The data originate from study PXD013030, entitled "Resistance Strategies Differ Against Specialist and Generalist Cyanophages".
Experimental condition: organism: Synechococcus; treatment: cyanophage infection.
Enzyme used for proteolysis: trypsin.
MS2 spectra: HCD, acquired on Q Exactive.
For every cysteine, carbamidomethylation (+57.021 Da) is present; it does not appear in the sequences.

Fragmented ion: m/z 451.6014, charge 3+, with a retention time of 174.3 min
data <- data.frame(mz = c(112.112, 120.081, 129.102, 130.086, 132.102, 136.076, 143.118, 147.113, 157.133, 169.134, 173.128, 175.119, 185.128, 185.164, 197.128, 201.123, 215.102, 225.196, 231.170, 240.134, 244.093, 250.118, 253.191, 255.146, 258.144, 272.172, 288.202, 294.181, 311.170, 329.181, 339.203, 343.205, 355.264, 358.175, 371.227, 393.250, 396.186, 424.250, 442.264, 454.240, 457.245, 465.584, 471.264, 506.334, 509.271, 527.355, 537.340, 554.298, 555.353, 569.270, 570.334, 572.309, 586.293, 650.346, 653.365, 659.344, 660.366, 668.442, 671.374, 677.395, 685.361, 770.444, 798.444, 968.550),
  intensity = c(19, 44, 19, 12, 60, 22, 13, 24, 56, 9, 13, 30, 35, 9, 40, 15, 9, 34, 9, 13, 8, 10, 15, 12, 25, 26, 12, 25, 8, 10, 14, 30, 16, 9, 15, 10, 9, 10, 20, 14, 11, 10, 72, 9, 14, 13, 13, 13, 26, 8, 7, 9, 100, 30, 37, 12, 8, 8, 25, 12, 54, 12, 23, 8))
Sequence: ALLSGLLVDQAPR 99%
Mods: none
Formula: C60H105N17O18
Calculated monoisotopic mass: 1351.7823 Da
Error: +0.0 ppm
Intensity explained: 49%
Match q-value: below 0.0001
Neutral mass: 1351.782 Da
Explained peaks: y5 (586.293) | y4 (471.264) | a2 (157.133) | y6 (685.361) | b2 (185.128) | y3 (343.205) | y1 (175.119) | y2 (272.172) | b6 (555.353) | LSG internal (258.144) | y7 (798.444) | b5 (442.264) | LLSG internal (371.227) | LS internal (201.123) | y4-NH3 (454.240) | a6 (527.355) | LSG-H2O internal (240.134) | b6-H2O (537.340) | LS-CO internal (173.128) | y2-NH3 (255.146) | b5-H2O (424.250) | VD internal (215.102) | DQ internal (244.093) | y9 (968.550) | y5-NH3 (569.270)